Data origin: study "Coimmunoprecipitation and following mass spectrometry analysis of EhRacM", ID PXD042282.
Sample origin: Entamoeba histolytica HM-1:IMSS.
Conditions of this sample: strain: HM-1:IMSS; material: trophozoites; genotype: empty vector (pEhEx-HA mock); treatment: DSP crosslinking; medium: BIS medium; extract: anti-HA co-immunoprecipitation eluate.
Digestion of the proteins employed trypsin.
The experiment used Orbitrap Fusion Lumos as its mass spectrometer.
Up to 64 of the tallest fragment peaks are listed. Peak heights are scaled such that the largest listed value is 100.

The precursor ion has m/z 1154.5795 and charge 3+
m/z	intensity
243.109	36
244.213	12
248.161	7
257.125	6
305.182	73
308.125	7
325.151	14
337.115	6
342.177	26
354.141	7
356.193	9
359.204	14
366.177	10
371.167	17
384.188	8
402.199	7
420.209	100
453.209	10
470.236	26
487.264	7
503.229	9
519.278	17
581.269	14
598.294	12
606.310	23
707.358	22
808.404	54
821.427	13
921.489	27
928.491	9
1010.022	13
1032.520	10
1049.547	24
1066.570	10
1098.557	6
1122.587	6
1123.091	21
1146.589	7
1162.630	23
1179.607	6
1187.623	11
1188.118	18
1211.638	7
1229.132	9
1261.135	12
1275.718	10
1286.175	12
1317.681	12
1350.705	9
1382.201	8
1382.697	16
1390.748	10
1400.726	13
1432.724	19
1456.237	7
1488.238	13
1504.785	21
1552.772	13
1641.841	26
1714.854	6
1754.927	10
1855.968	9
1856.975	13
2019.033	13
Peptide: NLNQQTELM[Oxidation]NQIYTLHNDILQITTSVN[Deamidated]GTK
Conf.: 0.99
Not ruled out: none found
Modifications: oxidation on M9 and deamidation on N27
Error: +0.7 ppm
Bond coverage: 25 of 29
From protein: BRO1 domain-containing protein (EHI_167710, C4M7Z2)
Residues: 582-611
Organism: Entamoeba histolytica
Measured neutral mass: 3460.717 Da
Fragment annotation: 248.16: y2 +TK, 305.18: y3 +G, 420.21: y4 +N[Deamidated], 519.28: y5 +V, 606.31: y6 +S, 707.36: y7 +T, 808.40: y8 +T, 921.49: y9 +I, 1049.55: y10 +Q, 1162.63: y11 +L, 1275.72: y12 +I, 1390.75: y13 +D, 1504.79: y14 +N, 1641.84: y15 +H, 821.43: y15++, 1754.93: y16 +L, 1855.97: y17 +T, 928.49: y17++, 2019.03: y18 +Y, 1010.02: y18++, 1066.57: y19++ +I, 1187.62: y21++ +NQ, 1261.14: y22++ +M[Oxidation], 1317.68: y23++ +L, 1382.20: y24++ +E, 1432.72: y25++ +T, 342.18: b3 +NLN, 470.24: b4 +Q, 598.29: b5 +Q, 402.20: y4-H2O, 1032.52: y10-NH3, 1229.13: y22-CH4SO++, 1400.73: y25-CH4SO++, 1488.24: y26-NH3++, 325.15: b3-NH3, 453.21: b4-NH3, 581.27: b5-NH3, 243.11: int(NQ), 257.13: int(QQ), 356.19: int(LNQ), 371.17: int(NQQ), 503.23: int(LM[Oxidation]NQ), 1188.12: y21++ isotope, 1382.70: y24++ isotope, 1856.98: y17 isotope